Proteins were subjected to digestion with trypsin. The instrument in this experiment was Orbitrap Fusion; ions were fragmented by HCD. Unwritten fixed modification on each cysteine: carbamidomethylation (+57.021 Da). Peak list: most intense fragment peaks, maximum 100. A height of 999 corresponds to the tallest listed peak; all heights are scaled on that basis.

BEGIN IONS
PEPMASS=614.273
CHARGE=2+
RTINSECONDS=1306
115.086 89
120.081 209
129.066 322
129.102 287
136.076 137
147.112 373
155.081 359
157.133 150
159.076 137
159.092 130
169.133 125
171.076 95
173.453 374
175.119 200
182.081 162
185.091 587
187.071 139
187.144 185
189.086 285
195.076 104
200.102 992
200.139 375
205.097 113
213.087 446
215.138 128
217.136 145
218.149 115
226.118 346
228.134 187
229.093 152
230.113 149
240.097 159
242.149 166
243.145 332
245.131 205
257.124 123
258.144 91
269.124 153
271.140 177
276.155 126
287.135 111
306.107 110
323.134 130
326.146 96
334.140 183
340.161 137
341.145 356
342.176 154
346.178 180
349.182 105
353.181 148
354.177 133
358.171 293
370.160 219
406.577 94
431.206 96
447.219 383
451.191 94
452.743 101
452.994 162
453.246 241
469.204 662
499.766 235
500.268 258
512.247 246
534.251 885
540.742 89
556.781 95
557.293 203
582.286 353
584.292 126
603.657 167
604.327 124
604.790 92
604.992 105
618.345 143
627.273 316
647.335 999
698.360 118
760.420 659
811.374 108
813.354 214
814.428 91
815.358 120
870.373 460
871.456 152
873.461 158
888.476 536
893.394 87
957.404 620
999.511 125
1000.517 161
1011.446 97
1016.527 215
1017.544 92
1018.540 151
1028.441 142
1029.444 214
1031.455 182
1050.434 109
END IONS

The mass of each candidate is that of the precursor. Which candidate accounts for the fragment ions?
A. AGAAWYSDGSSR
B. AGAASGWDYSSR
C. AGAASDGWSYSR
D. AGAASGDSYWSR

B.

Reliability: 99%
Peak annotations:
b3+: 200.102
y8+: 957.404
y7+: 870.373
a4+: 243.145
b2+: 129.066
y5+: 627.273
b5+: 358.171
y4+: 512.247
y6+: 813.354
y1+: 175.119
b4+: 271.140
y9+: 1028.441
imm Y: 136.076
b5-H2O+: 340.161
imm W: 159.092
y3+: 349.182
Further peaks fit a co-eluting peptide: DPQQIISGNEK, charge 2, m/z 614.81; its peaks: y1+ 147.112, b2+ 213.087, y2+ 276.155, b3+ 341.145, y4+ 447.219, b4+ 469.204, y5+ 534.251, b5+ 582.286, y6+ 647.335, y7+ 760.420, y8+ 888.476